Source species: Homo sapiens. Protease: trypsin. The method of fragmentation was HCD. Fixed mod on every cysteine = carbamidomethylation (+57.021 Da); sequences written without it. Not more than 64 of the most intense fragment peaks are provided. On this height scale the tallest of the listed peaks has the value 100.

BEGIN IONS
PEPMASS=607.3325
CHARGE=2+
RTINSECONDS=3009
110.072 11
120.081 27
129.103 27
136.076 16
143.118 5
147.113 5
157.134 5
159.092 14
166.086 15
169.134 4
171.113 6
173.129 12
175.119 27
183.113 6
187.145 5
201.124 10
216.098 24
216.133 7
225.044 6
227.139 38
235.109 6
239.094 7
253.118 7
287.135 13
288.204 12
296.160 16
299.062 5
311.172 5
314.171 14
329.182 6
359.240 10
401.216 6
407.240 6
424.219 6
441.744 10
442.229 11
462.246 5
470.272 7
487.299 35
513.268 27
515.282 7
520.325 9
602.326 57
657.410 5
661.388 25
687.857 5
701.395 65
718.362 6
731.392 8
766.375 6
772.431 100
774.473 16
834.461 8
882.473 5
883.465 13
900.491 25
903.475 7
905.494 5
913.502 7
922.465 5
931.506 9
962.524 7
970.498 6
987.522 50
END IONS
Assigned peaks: y7 at 772.431, y6 at 701.395, y5 at 602.326, y9 at 987.522, b2 at 227.139, y4 at 487.299, b5 at 513.268, y1 at 175.119, y8 at 900.491, internal SQ at 216.098, b3-H2O at 296.160, b3 at 314.171, internal SQA at 287.135, y8-NH3 at 883.465, y2 at 288.204, internal IS-CO at 173.129, b4 at 442.229, y8-H2O^2 at 441.744, y3 at 359.240, internal IS at 201.124, y4-NH3 at 470.272, b4-H2O at 424.219, internal ISQ at 329.182, y9-NH3 at 970.498, internal AV at 171.113, internal IS-H2O at 183.113, internal AV-CO at 143.118, y8-H2O at 882.473, internal ISQ-H2O at 311.172
Peptide candidates:
- (ac)-AISQAVDQALR - very high
Modified residues: acetylation on the N-terminus
Elemental formula: C51H88N16O18
Precursor mass error: +3.5 ppm
Share of listed intensity explained: 66%
Protein match: Alsin (ALS2, Q96Q42)
Residues the ladder does not order: A1-I2